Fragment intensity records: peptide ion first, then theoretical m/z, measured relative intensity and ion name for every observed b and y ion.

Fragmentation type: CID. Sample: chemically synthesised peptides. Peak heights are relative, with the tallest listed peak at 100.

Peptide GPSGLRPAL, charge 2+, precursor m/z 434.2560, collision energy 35
  132.102  16.9% y1
  155.081  27.0% b2
  203.139  3.6% y2
  242.114  24.6% b3
  285.192  4.2% y5^2
  299.135  24.4% b4
  300.192  70.4% y3
  333.190  18.8% b7^2
  357.219  18.8% y7^2
  368.709  85.9% b8^2
  405.745  60.0% y8^2
  412.219  60.9% b5
  456.293  95.0% y4
  568.320  75.5% b6
  569.377  96.9% y5
  626.398  76.1% y6
  665.373  2.9% b7
  713.430  100.0% y7
  736.410  67.0% b8
  810.483  0.1% y8

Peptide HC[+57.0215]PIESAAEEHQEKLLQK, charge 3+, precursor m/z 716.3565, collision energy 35
  251.173  0.5% y4^2
  275.171  0.8% y2
  298.097  12.4% b2
  315.221  1.1% y5^2
  319.142  0.8% b5^2
  388.255  2.5% y3
  395.150  0.6% b3
  398.176  0.9% b7^2
  498.216  1.4% b9^2
  501.340  2.1% y4
  508.234  1.3% b4
  512.301  4.8% y8^2
  576.822  2.1% y9^2
  629.434  7.4% y5
  631.267  7.0% b11^2
  637.276  4.2% b5
  641.344  6.6% y10^2
  676.862  6.2% y11^2
  695.296  12.3% b12^2
  724.308  1.6% b6
  755.897  2.5% y13^2
  758.477  2.3% y6
  759.818  5.3% b13^2
  820.418  4.2% y14^2
  866.383  2.1% b8
  876.960  2.2% y15^2
  880.407  3.2% b15^2
  886.536  3.9% y7
  925.486  100.0% y16^2
  936.949  3.9% b16^2
  995.425  2.6% b9
  1000.978  4.5% b17^2
  1023.595  2.1% y8
  1124.468  3.0% b10
  1152.637  0.6% y9
  1261.527  0.3% b11
  1281.680  0.5% y10
  1352.717  0.5% y11
  1389.585  0.1% b12
  1423.754  0.1% y12
  1510.786  0.3% y13
  1518.628  0.3% b13

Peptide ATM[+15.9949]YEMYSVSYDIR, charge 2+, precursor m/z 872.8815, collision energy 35
  288.203  17.8% y2
  320.127  2.0% b3
  403.230  12.2% y3
  420.217  0.2% y7^2
  483.191  6.1% b4
  566.293  29.7% y4
  567.268  9.7% y9^2
  612.233  13.5% b5
  653.325  100.0% y5
  713.321  6.6% y11^2
  743.274  18.2% b6
  752.394  27.8% y6
  786.839  17.5% y12^2
  837.363  14.5% y13^2
  839.426  72.9% y7
  906.337  24.9% b7
  993.369  10.3% b8
  1002.489  55.3% y8
  1092.438  19.1% b9
  1133.530  33.2% y9
  1179.470  12.3% b10
  1262.572  12.1% y10
  1342.533  5.8% b11
  1425.635  13.3% y11
  1457.560  5.1% b12
  1570.644  6.4% b13
  1572.671  0.4% y12

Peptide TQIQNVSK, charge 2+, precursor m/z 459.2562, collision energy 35
  147.113  0.9% y1
  224.132  0.1% y4^2
  230.114  39.9% b2
  234.145  5.7% y2
  333.213  1.8% y3
  343.198  9.1% b3
  408.732  4.5% y7^2
  447.256  13.1% y4
  471.256  1.4% b4
  575.315  28.7% y5
  585.299  1.1% b5
  684.367  4.6% b6
  688.399  100.0% y6
  771.400  2.5% b7
  816.457  0.7% y7